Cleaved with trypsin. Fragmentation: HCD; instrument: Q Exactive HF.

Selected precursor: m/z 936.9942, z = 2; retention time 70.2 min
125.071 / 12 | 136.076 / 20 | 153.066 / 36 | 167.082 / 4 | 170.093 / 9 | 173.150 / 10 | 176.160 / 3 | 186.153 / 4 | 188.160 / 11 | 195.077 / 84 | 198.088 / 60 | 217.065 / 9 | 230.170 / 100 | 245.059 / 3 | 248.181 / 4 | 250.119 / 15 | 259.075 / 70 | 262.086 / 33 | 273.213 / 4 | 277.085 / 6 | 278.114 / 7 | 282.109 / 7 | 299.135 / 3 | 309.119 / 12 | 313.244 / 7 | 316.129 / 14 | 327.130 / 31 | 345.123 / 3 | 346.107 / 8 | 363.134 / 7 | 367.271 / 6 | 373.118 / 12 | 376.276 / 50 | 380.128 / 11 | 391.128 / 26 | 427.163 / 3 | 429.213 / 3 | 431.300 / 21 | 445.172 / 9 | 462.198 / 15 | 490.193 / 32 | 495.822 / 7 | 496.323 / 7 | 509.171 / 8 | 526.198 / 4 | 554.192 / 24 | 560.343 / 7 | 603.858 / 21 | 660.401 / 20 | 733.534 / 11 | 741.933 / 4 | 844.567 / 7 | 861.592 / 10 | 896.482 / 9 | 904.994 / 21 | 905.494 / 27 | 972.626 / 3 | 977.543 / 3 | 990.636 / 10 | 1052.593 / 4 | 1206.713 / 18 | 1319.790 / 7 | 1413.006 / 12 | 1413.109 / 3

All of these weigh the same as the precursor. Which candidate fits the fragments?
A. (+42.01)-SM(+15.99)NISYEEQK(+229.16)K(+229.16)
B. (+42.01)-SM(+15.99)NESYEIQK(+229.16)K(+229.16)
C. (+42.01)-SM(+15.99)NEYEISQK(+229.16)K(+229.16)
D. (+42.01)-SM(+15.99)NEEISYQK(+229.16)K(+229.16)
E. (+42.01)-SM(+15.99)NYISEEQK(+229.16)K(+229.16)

E, peptide (+42.01)-SM(+15.99)NYISEEQK(+229.16)K(+229.16).

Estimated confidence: 99%
Assigned peaks: {"immonium Y": 136.08, "cleaved tag": 230.17, "b2-18": 259.08, "b2": 277.09, "b3-64": 327.13, "a3": 363.13, "b3-18": 373.12, "y1": 376.28, "b3": 391.13, "b4-64": 490.19, "a4": 526.20, "b4": 554.19, "y5^2": 560.34, "y6^2": 603.86, "y7^2": 660.40, "y2": 733.53, "y8^2": 741.93, "y3-17": 844.57, "y3": 861.59, "parent-64^2": 904.99, "parent-64^2+i": 905.49, "y4-18": 972.63, "y4": 990.64, "y6": 1206.71, "y7": 1319.79}